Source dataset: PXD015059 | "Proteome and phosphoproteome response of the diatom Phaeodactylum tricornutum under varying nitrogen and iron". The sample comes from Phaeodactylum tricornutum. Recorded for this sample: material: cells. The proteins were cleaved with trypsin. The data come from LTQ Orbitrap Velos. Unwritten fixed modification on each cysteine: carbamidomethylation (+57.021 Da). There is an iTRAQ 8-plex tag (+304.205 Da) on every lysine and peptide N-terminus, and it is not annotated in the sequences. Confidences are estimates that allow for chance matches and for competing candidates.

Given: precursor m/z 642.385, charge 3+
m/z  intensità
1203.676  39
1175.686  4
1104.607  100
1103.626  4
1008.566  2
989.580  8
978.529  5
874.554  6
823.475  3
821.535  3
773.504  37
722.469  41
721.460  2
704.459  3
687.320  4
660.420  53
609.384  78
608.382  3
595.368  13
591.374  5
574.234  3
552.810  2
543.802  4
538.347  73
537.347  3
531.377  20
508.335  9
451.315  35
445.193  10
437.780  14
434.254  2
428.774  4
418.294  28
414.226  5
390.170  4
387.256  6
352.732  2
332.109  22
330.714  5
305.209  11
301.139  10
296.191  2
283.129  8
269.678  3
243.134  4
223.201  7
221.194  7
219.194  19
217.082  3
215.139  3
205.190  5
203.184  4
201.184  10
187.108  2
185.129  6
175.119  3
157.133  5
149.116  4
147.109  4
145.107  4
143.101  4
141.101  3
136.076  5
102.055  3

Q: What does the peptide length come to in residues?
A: A total of 12 residues.

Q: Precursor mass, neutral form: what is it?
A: With 1.00728 as the proton mass, (m/z − 1.00728) × 3 = 1924.133 Da.

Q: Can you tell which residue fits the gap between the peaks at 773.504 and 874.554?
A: The match is threonine (T): gap 101.050, residue mass 101.048.

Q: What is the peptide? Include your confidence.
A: ILEITDDVLASK (confident)

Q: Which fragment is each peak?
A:
ion	m/z
b7	1104.607
y3	609.384
y2	538.347
b3	660.420
y4	722.469
b8	1203.676
b4	773.504
y1	451.315
b1	418.294
int(TDD)	332.109
b2	531.377
tag ion	305.209
int(ITDD)	445.193
b6	989.580
b5	874.554
int(LA)	185.129
y3-H2O	591.374
int(LA-CO)	157.133
int(LE)	243.134
int(IT)	215.139
y2 2+	269.678
int(TD)	217.082
y4-H2O	704.459
y5	821.535
immonium E	102.055
y4-H2O 2+	352.732
y3-H2O 2+	296.191

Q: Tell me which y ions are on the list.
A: y1, y2, y3, y4 and y5.

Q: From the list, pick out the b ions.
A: b1, b2, b3, b4, b5, b6, b7 and b8.

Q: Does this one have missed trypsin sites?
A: There are none.